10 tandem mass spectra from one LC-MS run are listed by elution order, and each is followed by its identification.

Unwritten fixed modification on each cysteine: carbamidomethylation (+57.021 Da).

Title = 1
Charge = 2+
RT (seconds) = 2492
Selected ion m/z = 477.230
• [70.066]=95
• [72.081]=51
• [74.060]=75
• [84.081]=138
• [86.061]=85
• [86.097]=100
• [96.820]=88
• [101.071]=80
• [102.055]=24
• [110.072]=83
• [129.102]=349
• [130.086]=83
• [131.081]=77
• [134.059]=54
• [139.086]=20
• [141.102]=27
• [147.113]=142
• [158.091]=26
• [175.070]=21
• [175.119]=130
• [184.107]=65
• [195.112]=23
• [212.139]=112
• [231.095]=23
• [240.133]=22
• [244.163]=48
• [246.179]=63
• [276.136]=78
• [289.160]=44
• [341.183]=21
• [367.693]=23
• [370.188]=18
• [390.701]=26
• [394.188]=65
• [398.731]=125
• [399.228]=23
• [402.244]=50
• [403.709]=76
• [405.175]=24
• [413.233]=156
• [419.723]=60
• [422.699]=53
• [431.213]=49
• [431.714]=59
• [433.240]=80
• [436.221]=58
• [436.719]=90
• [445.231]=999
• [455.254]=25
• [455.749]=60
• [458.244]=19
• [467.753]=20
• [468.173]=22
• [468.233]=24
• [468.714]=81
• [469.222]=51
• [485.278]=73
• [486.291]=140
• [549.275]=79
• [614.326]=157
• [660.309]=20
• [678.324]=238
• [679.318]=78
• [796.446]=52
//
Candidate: M[Oxidation]KEM[Oxidation]LNR
Confidence in the match: confident
Explained peaks: immonium K-NH3 at 84.081, immonium L/I at 86.097, immonium E at 102.055, y1-NH3 at 158.091, y1 at 175.119, b2-CH4SO at 212.139, b2 at 276.136, y2 at 289.160, b3-CH4SO at 341.183, y3 at 402.244, y6++ at 403.709, b3 at 405.175, p-CH4SO++ at 445.231, p-H2O++ at 468.233, p-NH3++ at 468.714, y4-CH4SO at 485.278, y4 at 549.275, y5-CH4SO at 614.326, y5-H2O at 660.309, y5 at 678.324

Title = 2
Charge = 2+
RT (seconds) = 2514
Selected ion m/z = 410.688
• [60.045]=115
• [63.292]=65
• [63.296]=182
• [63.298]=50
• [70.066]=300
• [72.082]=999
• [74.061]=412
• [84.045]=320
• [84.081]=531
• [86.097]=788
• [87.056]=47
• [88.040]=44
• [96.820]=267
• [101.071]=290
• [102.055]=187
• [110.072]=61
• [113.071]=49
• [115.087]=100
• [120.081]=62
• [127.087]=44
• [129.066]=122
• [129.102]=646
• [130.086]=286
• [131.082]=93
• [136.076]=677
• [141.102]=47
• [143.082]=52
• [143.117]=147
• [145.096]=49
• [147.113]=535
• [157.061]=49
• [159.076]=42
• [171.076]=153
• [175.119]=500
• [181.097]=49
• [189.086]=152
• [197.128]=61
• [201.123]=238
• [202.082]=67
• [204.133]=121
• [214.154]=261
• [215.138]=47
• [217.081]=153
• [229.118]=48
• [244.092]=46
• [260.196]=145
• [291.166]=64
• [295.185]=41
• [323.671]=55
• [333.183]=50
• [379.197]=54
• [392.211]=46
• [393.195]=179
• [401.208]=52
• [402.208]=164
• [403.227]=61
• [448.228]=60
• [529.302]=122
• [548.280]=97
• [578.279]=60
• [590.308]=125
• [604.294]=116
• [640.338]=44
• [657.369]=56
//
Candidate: TDGDGDIK
Confidence in the match: probable
Explained peaks: a1 at 74.061, immonium K-NH3 at 84.081, immonium L/I at 86.097, immonium D at 88.040, y1-H2O at 129.102, y1-NH3 at 130.086, y1 at 147.113, a2 at 189.086, b2 at 217.081, y2 at 260.196, y6 at 604.294

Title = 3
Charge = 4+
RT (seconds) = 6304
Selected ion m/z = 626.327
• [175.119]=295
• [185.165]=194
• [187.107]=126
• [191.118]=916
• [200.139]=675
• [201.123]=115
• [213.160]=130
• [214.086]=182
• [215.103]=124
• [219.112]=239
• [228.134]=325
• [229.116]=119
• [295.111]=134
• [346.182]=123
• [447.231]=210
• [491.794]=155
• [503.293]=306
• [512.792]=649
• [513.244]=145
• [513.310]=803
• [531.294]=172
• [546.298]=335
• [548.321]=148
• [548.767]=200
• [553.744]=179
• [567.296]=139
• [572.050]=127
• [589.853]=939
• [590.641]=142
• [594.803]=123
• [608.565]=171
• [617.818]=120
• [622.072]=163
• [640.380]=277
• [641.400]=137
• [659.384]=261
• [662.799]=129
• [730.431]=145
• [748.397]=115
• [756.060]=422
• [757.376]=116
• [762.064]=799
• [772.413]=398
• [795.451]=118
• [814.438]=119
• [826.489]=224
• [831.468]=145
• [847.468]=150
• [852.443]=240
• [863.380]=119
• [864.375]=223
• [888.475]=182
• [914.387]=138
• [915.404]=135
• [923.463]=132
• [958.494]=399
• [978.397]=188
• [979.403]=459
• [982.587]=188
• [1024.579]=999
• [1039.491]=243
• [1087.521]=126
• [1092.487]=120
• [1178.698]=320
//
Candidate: AFGSADHIDATHTPVGVGQKPQLR
Confidence in the match: probable
Explained peaks: y1 at 175.119, a2 at 191.118, b2 at 219.112, y9++ at 491.794, y4 at 513.310, y11++ at 589.853, y23++++ at 608.565, p-NH3++++ at 622.072, y12++ at 640.380, b13++ at 662.799, y22+++ at 762.064, y7 at 826.489, y9 at 982.587, y11 at 1178.698

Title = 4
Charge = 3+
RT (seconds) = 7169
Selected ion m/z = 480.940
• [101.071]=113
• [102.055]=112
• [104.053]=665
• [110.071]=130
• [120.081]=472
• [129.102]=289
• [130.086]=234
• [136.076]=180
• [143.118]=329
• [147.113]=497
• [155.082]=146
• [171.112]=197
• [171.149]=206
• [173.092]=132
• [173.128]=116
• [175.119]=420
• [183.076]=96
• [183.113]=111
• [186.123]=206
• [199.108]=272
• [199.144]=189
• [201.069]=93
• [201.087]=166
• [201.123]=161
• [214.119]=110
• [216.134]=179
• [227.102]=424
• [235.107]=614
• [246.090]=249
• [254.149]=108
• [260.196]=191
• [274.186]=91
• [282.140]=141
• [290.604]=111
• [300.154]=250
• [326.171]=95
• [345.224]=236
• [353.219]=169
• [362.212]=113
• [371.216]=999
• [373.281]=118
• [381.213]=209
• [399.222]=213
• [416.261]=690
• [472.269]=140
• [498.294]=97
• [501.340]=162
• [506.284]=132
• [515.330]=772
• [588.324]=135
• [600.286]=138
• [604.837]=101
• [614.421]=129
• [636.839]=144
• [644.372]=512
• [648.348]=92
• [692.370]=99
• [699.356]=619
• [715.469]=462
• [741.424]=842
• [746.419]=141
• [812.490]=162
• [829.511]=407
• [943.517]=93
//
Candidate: EAVVVTTPEVAAVR
Confidence in the match: confident
Explained peaks: a1 at 102.055, a2 at 173.092, y1 at 175.119, b2-H2O at 183.076, b2 at 201.087, y2 at 274.186, b3 at 300.154, internal PEV at 326.171, y3 at 345.224, y7-H2O++ at 362.212, y7++ at 371.216, b4-H2O at 381.213, b4 at 399.222, y4 at 416.261, b5 at 498.294, y5 at 515.330, y6 at 644.372, y7 at 741.424, y9 at 943.517
Probable second peptide in the scan: MNTLQLIK (2+), giving y1 at 147.113, b2 at 246.090, y2 at 260.196, y3 at 373.281, y4 at 501.340, y5 at 614.421, y6 at 715.469, y7 at 829.511

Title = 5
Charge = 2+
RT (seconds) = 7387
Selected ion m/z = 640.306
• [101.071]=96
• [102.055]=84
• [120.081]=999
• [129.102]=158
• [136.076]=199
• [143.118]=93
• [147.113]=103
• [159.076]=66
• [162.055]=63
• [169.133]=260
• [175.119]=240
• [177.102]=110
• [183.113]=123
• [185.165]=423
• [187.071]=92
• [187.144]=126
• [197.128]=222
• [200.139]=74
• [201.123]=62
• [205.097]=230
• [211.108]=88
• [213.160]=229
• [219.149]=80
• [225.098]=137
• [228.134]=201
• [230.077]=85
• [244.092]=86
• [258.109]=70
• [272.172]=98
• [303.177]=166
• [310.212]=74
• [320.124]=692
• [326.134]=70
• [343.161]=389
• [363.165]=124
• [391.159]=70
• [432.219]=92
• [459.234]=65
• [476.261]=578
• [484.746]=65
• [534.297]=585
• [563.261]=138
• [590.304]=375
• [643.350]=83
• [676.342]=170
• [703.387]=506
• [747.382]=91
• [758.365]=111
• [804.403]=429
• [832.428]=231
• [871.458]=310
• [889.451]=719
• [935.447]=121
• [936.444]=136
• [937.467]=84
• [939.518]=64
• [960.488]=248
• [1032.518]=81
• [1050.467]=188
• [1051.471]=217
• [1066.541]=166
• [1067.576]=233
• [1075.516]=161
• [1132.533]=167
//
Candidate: FGDAGELNPGFR
Confidence in the match: confident
Explained peaks: immonium E at 102.055, immonium F at 120.081, internal DA-CO at 159.076, y1 at 175.119, a2 at 177.102, internal DA at 187.071, internal LN-CO at 200.139, b2 at 205.097, internal LN at 228.134, internal GDA at 244.092, internal AGE at 258.109, b3 at 320.124, a4 at 363.165, b4 at 391.159, y4-NH3 at 459.234, y4 at 476.261, y5 at 590.304, y6 at 703.387, y7 at 832.428, y8 at 889.451, y9 at 960.488, y10 at 1075.516, y11 at 1132.533

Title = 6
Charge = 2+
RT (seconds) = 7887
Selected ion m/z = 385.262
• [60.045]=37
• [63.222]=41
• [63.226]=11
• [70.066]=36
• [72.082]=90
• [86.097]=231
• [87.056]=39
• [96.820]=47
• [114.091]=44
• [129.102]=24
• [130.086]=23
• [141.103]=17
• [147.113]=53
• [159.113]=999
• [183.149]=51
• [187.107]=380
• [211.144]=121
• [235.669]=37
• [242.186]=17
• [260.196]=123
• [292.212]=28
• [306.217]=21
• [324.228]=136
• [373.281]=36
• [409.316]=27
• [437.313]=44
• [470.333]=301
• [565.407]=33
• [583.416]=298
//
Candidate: SVLPLLK
Confidence in the match: confident
Explained peaks: a1 at 60.045, immonium P at 70.066, immonium V at 72.082, immonium L/I at 86.097, y1-H2O at 129.102, y1-NH3 at 130.086, y1 at 147.113, a2 at 159.113, internal LP-CO at 183.149, b2 at 187.107, internal LP at 211.144, y4++ at 235.669, y2-H2O at 242.186, y2 at 260.196, y5++ at 292.212, internal LPL at 324.228, y3 at 373.281, internal LPLL at 437.313, y4 at 470.333, y5 at 583.416

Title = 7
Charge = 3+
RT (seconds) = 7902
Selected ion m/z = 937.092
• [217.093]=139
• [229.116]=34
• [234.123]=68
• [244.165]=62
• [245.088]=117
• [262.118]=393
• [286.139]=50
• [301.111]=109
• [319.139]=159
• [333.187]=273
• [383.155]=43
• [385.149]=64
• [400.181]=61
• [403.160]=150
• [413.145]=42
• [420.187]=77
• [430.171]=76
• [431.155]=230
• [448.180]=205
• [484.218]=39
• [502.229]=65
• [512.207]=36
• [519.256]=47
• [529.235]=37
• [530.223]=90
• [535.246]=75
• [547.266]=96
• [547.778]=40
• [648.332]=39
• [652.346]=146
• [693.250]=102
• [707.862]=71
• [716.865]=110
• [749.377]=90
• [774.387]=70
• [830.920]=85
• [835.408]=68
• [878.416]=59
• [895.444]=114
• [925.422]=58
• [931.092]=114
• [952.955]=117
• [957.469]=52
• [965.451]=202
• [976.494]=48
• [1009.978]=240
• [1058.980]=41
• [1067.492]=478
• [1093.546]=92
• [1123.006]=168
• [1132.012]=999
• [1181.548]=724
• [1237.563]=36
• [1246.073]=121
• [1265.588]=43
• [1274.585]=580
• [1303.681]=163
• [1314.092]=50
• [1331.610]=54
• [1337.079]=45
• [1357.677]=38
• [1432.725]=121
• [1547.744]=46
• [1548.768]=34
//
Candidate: FNGEVEDNDELDEPIKSETLSDGTR
Confidence in the match: confident
Explained peaks: internal EV at 229.116, a2 at 234.123, b2 at 262.118, internal GEV at 286.139, internal NGE at 301.111, b3 at 319.139, y3 at 333.187, internal NGEV at 400.181, a4 at 420.187, b4-H2O at 430.171, b4-NH3 at 431.155, b4 at 448.180, b5-H2O at 529.235, b5-NH3 at 530.223, y5 at 535.246, y6 at 648.332, y12++ at 652.346, y13-H2O++ at 707.862, y13++ at 716.865, y7 at 749.377, y14++ at 774.387, y15++ at 830.920, y8 at 878.416, y16++ at 895.444, p-H2O+++ at 931.092, y17++ at 952.955, y9 at 965.451, y18++ at 1009.978, y19-NH3++ at 1058.980, y19++ at 1067.492, y10 at 1093.546, y20-H2O++ at 1123.006, y20++ at 1132.012, y22-NH3++ at 1237.563, y22++ at 1246.073, y23++ at 1274.585, y12 at 1303.681, y24++ at 1331.610, y13 at 1432.725, y14 at 1547.744

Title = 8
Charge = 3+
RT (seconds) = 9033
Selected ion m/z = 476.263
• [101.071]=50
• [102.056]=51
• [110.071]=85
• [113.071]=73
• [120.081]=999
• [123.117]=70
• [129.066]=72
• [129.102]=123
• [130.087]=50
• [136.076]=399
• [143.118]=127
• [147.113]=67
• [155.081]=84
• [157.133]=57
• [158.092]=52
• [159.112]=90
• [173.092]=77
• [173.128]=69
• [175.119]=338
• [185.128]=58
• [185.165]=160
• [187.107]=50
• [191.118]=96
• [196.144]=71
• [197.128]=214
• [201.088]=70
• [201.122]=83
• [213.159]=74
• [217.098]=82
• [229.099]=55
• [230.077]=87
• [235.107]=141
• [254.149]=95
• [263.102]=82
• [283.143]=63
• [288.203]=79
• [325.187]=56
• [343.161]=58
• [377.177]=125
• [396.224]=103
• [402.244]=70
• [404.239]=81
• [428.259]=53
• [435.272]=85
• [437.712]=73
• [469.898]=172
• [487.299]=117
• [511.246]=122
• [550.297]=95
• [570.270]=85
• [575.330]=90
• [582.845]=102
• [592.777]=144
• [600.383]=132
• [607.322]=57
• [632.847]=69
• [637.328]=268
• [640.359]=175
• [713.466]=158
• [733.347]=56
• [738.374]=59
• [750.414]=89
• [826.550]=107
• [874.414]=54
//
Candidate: FDGSGHLLLAQLR
Confidence in the match: confident
Explained peaks: immonium Q at 101.071, immonium H at 110.071, immonium F at 120.081, y1-NH3 at 158.092, y1 at 175.119, a2 at 235.107, b2 at 263.102, y2 at 288.203, y4 at 487.299, y11++ at 582.845, y5 at 600.383, y12++ at 640.359, y6 at 713.466, y7 at 826.550

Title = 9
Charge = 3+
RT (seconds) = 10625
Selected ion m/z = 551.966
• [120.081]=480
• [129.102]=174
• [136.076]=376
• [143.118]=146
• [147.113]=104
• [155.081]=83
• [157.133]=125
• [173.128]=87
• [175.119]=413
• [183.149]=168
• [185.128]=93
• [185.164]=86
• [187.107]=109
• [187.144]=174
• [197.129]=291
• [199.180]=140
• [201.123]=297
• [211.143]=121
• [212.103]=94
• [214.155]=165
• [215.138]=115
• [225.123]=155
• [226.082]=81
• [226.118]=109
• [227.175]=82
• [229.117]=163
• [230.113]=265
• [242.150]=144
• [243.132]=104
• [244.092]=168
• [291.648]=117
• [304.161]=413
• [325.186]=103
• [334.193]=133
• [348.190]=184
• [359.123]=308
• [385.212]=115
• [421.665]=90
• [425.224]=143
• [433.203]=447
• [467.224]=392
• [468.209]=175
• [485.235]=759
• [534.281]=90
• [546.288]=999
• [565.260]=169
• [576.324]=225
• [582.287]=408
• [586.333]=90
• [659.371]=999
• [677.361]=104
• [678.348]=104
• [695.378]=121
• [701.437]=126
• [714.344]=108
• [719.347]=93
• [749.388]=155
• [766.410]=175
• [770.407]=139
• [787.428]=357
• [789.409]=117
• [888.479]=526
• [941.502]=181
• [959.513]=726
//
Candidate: QLENPLATQLLEER
Confidence in the match: confident
Explained peaks: internal LA-CO at 157.133, y1 at 175.119, internal PL-CO at 183.149, internal LA at 185.128, internal LL-CO at 199.180, internal PL at 211.143, internal NP at 212.103, a2 at 214.155, internal LE-CO at 215.138, b2-NH3 at 225.123, internal EN-H2O at 226.082, internal LL at 227.175, internal TQ at 230.113, b2 at 242.150, internal LE at 243.132, internal EN at 244.092, y2 at 304.161, internal NPL at 325.186, y6-H2O++ at 385.212, y3 at 433.203, b4-H2O at 467.224, b4-NH3 at 468.209, b4 at 485.235, y4 at 546.288, b5-NH3 at 565.260, y10-H2O++ at 576.324, b5 at 582.287, y5 at 659.371, b6-H2O at 677.361, b6-NH3 at 678.348, b6 at 695.378, b7-NH3 at 749.388, b7 at 766.410, y6-NH3 at 770.407, y6 at 787.428, y7 at 888.479, y8-H2O at 941.502, y8 at 959.513

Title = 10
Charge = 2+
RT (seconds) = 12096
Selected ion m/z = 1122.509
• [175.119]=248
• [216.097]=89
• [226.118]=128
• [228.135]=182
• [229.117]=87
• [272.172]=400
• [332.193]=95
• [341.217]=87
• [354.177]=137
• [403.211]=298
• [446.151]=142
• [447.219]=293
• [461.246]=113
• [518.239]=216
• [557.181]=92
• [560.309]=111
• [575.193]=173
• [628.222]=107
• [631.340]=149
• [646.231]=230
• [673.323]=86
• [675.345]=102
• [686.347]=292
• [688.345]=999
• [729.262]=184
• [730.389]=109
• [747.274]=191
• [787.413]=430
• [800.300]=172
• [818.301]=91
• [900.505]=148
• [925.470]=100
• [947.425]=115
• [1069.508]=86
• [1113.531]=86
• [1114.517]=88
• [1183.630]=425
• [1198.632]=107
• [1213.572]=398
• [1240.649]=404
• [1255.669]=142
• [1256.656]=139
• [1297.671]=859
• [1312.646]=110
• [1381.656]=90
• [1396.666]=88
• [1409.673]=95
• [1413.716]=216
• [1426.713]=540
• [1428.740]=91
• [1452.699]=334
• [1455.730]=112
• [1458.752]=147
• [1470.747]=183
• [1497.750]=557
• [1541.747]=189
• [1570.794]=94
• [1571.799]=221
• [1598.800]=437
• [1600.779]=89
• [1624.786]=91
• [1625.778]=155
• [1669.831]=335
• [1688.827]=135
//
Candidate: DSGDAEATAEGGPWLVGLDMPR
Confidence in the match: probable
Explained peaks: y1 at 175.119, internal LD at 229.117, y2 at 272.172, y3 at 403.211, b5 at 446.151, y4 at 518.239, b6-H2O at 557.181, b6 at 575.193, b7-H2O at 628.222, b7 at 646.231, y6 at 688.345, b8-H2O at 729.262, b8 at 747.274, y7 at 787.413, b9-H2O at 800.300, y10 at 1183.630, y11 at 1240.649, y12 at 1297.671, y13 at 1426.713, y14 at 1497.750, y15 at 1598.800, y16 at 1669.831

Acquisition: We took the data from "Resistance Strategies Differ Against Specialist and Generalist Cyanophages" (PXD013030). Digested with trypsin. Acquisition: HCD on Q Exactive.